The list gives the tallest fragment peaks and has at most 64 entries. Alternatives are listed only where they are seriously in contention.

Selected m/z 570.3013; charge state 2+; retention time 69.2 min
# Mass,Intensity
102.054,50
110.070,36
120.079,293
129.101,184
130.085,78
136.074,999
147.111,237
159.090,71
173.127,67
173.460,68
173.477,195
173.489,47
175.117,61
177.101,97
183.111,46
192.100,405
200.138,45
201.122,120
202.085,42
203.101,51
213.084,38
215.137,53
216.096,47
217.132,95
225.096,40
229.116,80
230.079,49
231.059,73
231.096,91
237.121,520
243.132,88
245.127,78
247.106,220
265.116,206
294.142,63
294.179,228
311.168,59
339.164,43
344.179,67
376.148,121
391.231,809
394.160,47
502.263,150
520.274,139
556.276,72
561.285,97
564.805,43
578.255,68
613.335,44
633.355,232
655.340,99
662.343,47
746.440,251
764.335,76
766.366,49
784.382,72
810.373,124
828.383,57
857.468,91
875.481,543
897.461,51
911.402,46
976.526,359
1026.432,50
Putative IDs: {"YTELLEPFK": "99%"}
Monoisotopic mass: 1138.5910 Da; Explained intensity: 70%; Backbone bonds with an ion: 8 of 8; Order not fixed by the main ion series: none
What each peak is: [(102.054, "immonium E"), (120.079, "immonium F"), (129.101, "y1-H2O"), (130.085, "y1-NH3"), (136.074, "immonium Y"), (147.111, "y1"), (203.101, "internal-TE-CO"), (213.084, "internal-TE-H2O"), (215.137, "internal-EL-CO"), (217.132, "internal-PF-CO"), (231.096, "internal-TE"), (237.121, "a2"), (243.132, "internal-EL"), (245.127, "internal-PF"), (247.106, "b2-H2O"), (265.116, "b2"), (294.179, "y2"), (344.179, "internal-TEL"), (376.148, "b3-H2O"), (391.231, "y3"), (394.160, "b3"), (502.263, "y4-H2O"), (520.274, "y4"), (633.355, "y5"), (746.440, "y6"), (857.468, "y7-H2O"), (875.481, "y7"), (976.526, "y8")]

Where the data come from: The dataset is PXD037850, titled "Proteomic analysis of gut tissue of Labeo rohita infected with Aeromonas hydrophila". The origin of the sample is Labeo rohita. Sample details: material: intestine tissue; treatment: vehicle (PBS injection); time: 48 hours post infection. Digested with trypsin. Instrument: Orbitrap Fusion (fragmentation by HCD).